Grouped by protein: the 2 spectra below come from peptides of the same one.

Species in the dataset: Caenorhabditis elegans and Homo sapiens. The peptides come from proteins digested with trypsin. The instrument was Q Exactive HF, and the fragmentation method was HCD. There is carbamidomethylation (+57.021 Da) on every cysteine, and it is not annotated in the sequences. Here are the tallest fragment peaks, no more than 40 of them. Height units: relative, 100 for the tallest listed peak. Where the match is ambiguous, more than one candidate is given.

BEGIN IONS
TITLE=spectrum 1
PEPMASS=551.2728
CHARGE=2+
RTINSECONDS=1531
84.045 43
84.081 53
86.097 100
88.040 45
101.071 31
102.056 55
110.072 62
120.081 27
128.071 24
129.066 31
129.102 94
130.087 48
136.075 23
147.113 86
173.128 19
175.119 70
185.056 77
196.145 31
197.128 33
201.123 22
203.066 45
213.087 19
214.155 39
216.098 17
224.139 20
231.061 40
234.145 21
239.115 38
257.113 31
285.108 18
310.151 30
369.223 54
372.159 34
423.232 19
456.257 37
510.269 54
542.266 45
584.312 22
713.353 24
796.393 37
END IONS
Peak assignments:
m/z 175.119: y1 +R
m/z 369.223: y3 +PP
m/z 456.257: y4 +S
m/z 584.312: y5 +Q
m/z 713.353: y6 +E
m/z 796.393: y7-64
m/z 224.139: b2-18
m/z 372.159: b3-17
m/z 101.071: a1
m/z 214.155: a2
m/z 542.266: precursor-18^2
m/z 84.045: immonium E-18
m/z 86.097: immonium L/I
m/z 102.056: immonium E
Suggested sequence: QIM(ox)EQSPPR
Match confidence: 0.99

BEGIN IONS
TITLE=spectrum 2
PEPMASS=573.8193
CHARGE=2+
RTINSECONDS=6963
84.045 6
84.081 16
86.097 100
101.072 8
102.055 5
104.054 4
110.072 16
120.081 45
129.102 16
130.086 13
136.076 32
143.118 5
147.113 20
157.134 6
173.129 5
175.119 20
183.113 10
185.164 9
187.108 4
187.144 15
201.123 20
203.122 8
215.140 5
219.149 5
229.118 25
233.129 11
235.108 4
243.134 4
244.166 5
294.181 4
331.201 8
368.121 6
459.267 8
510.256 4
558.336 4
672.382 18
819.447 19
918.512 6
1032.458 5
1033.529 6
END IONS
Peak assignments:
m/z 175.119: y1 +R
m/z 459.267: y4 +NVA
m/z 558.336: y5 +V
m/z 672.382: y6 +N
m/z 819.447: y7 +F
m/z 918.512: y8 +V
m/z 1033.529: y9 +D
m/z 229.118: b2 +LD
m/z 201.123: a2
m/z 86.097: immonium L/I
m/z 120.081: immonium F
Suggested sequence: LDVFNVNVAR
Match confidence: 0.99

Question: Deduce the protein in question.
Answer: Vacuolar protein sorting-associated protein 13 (vps-13a, Q94010, Caenorhabditis elegans).